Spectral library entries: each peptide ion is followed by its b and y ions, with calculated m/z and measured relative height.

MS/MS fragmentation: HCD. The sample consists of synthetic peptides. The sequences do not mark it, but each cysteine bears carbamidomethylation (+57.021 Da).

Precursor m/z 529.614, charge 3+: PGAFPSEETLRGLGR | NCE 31
1. 155.081 Th / 121 "b2"
2. 175.119 Th / 16 "y1"
3. 226.119 Th / 241 "b3"
4. 232.140 Th / 3 "y2"
5. 373.187 Th / 79 "b4"
6. 386.743 Th / 21 "y7++"
7. 402.246 Th / 16 "y4"
8. 451.264 Th / 29 "y8++"
9. 470.240 Th / 7 "b5"
10. 515.786 Th / 9 "y9++"
11. 559.302 Th / 57 "y10++"
12. 607.828 Th / 999 "y11++"
13. 681.362 Th / 242 "y12++"
14. 686.314 Th / 4 "b7"
15. 716.881 Th / 220 "y13++"
16. 745.392 Th / 566 "y14++"
17. 1214.649 Th / 3 "y11"

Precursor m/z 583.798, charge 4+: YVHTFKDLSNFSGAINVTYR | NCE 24
1. 175.119 Th / 40 "y1"
2. 269.653 Th / 42 "y4++"
3. 326.674 Th / 93 "y5++"
4. 338.182 Th / 173 "y2"
5. 383.216 Th / 46 "y6++"
6. 400.198 Th / 48 "b3"
7. 439.230 Th / 734 "y3"
8. 501.246 Th / 25 "b4"
9. 538.298 Th / 351 "y4"
10. 564.296 Th / 25 "y10++"
11. 603.301 Th / 94 "b10++"
12. 648.314 Th / 29 "b5"
13. 652.341 Th / 648 "y5"
14. 676.835 Th / 63 "b11++"
15. 720.351 Th / 51 "b12++"
16. 748.862 Th / 280 "b13++"
17. 765.425 Th / 49 "y6"
18. 784.381 Th / 999 "b14++"
19. 840.923 Th / 200 "b15++"
20. 893.484 Th / 28 "y8"
21. 897.944 Th / 183 "b16++"

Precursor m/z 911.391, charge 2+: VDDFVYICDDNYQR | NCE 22
1. 175.119 Th / 41 "y1"
2. 215.103 Th / 24 "b2"
3. 303.178 Th / 47 "y2"
4. 330.130 Th / 145 "b3"
5. 466.241 Th / 33 "y3"
6. 477.198 Th / 452 "b4"
7. 542.230 Th / 4 "y8++"
8. 576.266 Th / 302 "b5"
9. 580.284 Th / 49 "y4"
10. 623.761 Th / 24 "y9++"
11. 673.296 Th / 28 "y10++"
12. 695.311 Th / 55 "y5"
13. 739.330 Th / 205 "b6"
14. 746.830 Th / 26 "y11++"
15. 804.343 Th / 17 "y12++"
16. 810.338 Th / 137 "y6"
17. 852.414 Th / 132 "b7"
18. 861.857 Th / 3 "y13++"
19. 970.368 Th / 737 "y7"
20. 1012.444 Th / 22 "b8"
21. 1083.452 Th / 526 "y8"
22. 1127.471 Th / 4 "b9"
23. 1242.498 Th / 7 "b10"
24. 1246.516 Th / 999 "y9"
25. 1345.584 Th / 180 "y10"
26. 1356.541 Th / 8 "b11"
27. 1492.653 Th / 18 "y11"
28. 1519.605 Th / 16 "b12"
29. 1607.679 Th / 9 "y12"
30. 1647.663 Th / 7 "b13"

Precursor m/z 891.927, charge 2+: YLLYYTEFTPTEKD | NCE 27
1. 262.140 Th / 76 "y2"
2. 277.155 Th / 999 "b2"
3. 390.239 Th / 428 "b3"
4. 391.182 Th / 30 "y3"
5. 492.230 Th / 19 "y4"
6. 553.302 Th / 97 "b4"
7. 589.283 Th / 544 "y5"
8. 615.780 Th / 13 "y10++"
9. 690.330 Th / 176 "y6"
10. 697.312 Th / 14 "y11++"
11. 716.365 Th / 27 "b5"
12. 753.854 Th / 23 "y12++"
13. 817.413 Th / 29 "b6"
14. 837.399 Th / 139 "y7"
15. 946.456 Th / 15 "b7"
16. 966.441 Th / 149 "y8"
17. 1067.489 Th / 360 "y9"
18. 1093.524 Th / 15 "b8"
19. 1194.572 Th / 21 "b9"
20. 1230.552 Th / 478 "y10"
21. 1393.616 Th / 370 "y11"
22. 1506.700 Th / 206 "y12"
23. 1619.784 Th / 19 "y13"

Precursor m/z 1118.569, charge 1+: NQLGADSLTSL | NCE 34
1. 219.134 Th / 38 "y2"
2. 243.109 Th / 999 "b2"
3. 320.182 Th / 37 "y3"
4. 356.193 Th / 395 "b3"
5. 413.214 Th / 163 "b4"
6. 484.251 Th / 75 "b5"
7. 599.278 Th / 58 "b6"
8. 686.310 Th / 70 "b7"

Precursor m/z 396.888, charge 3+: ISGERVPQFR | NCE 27
1. 175.119 Th / 21 "y1"
2. 201.123 Th / 50 "b2"
3. 274.153 Th / 4 "y4++"
4. 322.187 Th / 7 "y2"
5. 401.738 Th / 26 "y6++"
6. 466.259 Th / 10 "y7++"
7. 494.770 Th / 279 "y8++"
8. 538.286 Th / 999 "y9++"
9. 543.289 Th / 26 "b5"
10. 547.299 Th / 44 "y4"
11. 646.367 Th / 12 "y5"

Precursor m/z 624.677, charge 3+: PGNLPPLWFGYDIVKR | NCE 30
1. 155.081 Th / 72 "b2"
2. 175.119 Th / 111 "y1"
3. 269.124 Th / 309 "b3"
4. 303.214 Th / 21 "y2"
5. 382.208 Th / 192 "b4"
6. 397.232 Th / 62 "y6++"
7. 402.282 Th / 39 "y3"
8. 425.743 Th / 59 "y7++"
9. 479.261 Th / 103 "b5"
10. 499.277 Th / 136 "y8++"
11. 515.366 Th / 72 "y4"
12. 592.317 Th / 99 "y9++"
13. 630.393 Th / 102 "y5"
14. 648.859 Th / 22 "y10++"
15. 689.398 Th / 312 "b7"
16. 697.385 Th / 100 "y11++"
17. 745.911 Th / 999 "y12++"
18. 793.457 Th / 80 "y6"
19. 850.478 Th / 371 "y7"
20. 859.475 Th / 48 "y14++"
21. 875.477 Th / 134 "b8"
22. 887.986 Th / 62 "y15++"
23. 997.547 Th / 210 "y8"
24. 1183.626 Th / 115 "y9"
25. 1393.763 Th / 29 "y11"

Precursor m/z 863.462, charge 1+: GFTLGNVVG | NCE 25
1. 175.108 Th / 11 "y2"
2. 205.097 Th / 14 "b2"
3. 274.176 Th / 14 "y3"
4. 306.145 Th / 179 "b3"
5. 388.219 Th / 40 "y4"
6. 419.229 Th / 73 "b4"
7. 445.241 Th / 49 "y5"
8. 476.250 Th / 67 "b5"
9. 558.325 Th / 93 "y6"
10. 590.293 Th / 157 "b6"
11. 659.372 Th / 77 "y7"
12. 689.362 Th / 999 "b7"
13. 788.430 Th / 323 "b8"

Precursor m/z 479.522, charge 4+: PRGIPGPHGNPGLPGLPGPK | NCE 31
1. 147.113 Th / 50 "y1"
2. 244.166 Th / 43 "y2"
3. 301.187 Th / 27 "y3"
4. 328.510 Th / 6 "b10+++"
5. 333.203 Th / 824 "y7++"
6. 379.869 Th / 8 "b12+++"
7. 398.240 Th / 311 "y4"
8. 406.730 Th / 58 "b8++"
9. 424.267 Th / 100 "b4"
10. 435.241 Th / 68 "b9++"
11. 492.262 Th / 999 "b10++"
12. 511.324 Th / 39 "y5"
13. 540.789 Th / 60 "b11++"
14. 568.345 Th / 195 "y6"
15. 569.299 Th / 873 "b12++"
16. 578.341 Th / 29 "b6"
17. 625.841 Th / 150 "b13++"
18. 665.398 Th / 579 "y7"
19. 702.878 Th / 12 "b15++"
20. 759.420 Th / 9 "b16++"
21. 812.453 Th / 17 "b8"
22. 869.474 Th / 12 "b9"
23. 983.517 Th / 28 "b10"

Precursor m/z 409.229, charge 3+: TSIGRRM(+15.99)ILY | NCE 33
1. 182.081 Th / 509 "y1"
2. 189.087 Th / 240 "b2"
3. 295.165 Th / 126 "y2"
4. 336.201 Th / 76 "b6++"
5. 359.193 Th / 50 "b4"
6. 409.719 Th / 217 "b7++"
7. 462.758 Th / 217 "y7++"
8. 466.261 Th / 151 "b8++"
9. 519.300 Th / 700 "y8++"
10. 522.803 Th / 114 "b9++"
11. 562.816 Th / 999 "y9++"

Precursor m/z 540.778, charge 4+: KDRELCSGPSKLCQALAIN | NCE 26
1. 133.061 Th / 999 "y1"
2. 246.145 Th / 122 "y2"
3. 401.697 Th / 11 "b6++"
4. 445.213 Th / 17 "b7++"
5. 473.724 Th / 30 "b8++"
6. 511.250 Th / 14 "b13+++"
7. 529.273 Th / 21 "b4"
8. 553.936 Th / 22 "b14+++"
9. 565.767 Th / 14 "b10++"
10. 577.615 Th / 276 "b15+++"
11. 615.310 Th / 427 "b16+++"
12. 638.989 Th / 619 "b17+++"
13. 639.661 Th / 290 "y17+++"
14. 676.684 Th / 37 "b18+++"
15. 686.356 Th / 29 "b12++"
16. 766.371 Th / 27 "b13++"
17. 802.388 Th / 16 "b6"
18. 830.401 Th / 30 "b14++"
19. 865.919 Th / 142 "b15++"
20. 922.461 Th / 92 "b16++"
21. 957.980 Th / 570 "b17++"
22. 958.988 Th / 336 "y17++"

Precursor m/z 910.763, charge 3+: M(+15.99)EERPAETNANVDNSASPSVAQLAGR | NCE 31
1. 175.119 Th / 42 "y1"
2. 232.140 Th / 99 "y2"
3. 277.085 Th / 14 "b2"
4. 303.178 Th / 99 "y3"
5. 406.128 Th / 16 "b3"
6. 416.262 Th / 100 "y4"
7. 430.184 Th / 19 "b7++"
8. 449.759 Th / 127 "y9++"
9. 480.708 Th / 21 "b8++"
10. 493.275 Th / 17 "y10++"
11. 537.730 Th / 161 "b9++"
12. 544.320 Th / 107 "y5"
13. 562.229 Th / 90 "b4"
14. 573.248 Th / 198 "b10++"
15. 615.357 Th / 254 "y6"
16. 630.270 Th / 142 "b11++"
17. 679.804 Th / 114 "b12++"
18. 714.426 Th / 91 "y7"
19. 730.319 Th / 53 "b6"
20. 801.458 Th / 117 "y8"
21. 837.855 Th / 15 "b15++"
22. 859.361 Th / 135 "b7"
23. 898.510 Th / 999 "y9"
24. 960.409 Th / 64 "b8"
25. 985.543 Th / 554 "y10"
26. 1056.580 Th / 316 "y11"
27. 1074.452 Th / 86 "b9"
28. 1143.612 Th / 172 "y12"
29. 1145.489 Th / 132 "b10"
30. 1257.655 Th / 122 "y13"
31. 1259.532 Th / 119 "b11"
32. 1358.600 Th / 78 "b12"
33. 1372.682 Th / 161 "y14"
34. 1473.627 Th / 41 "b13"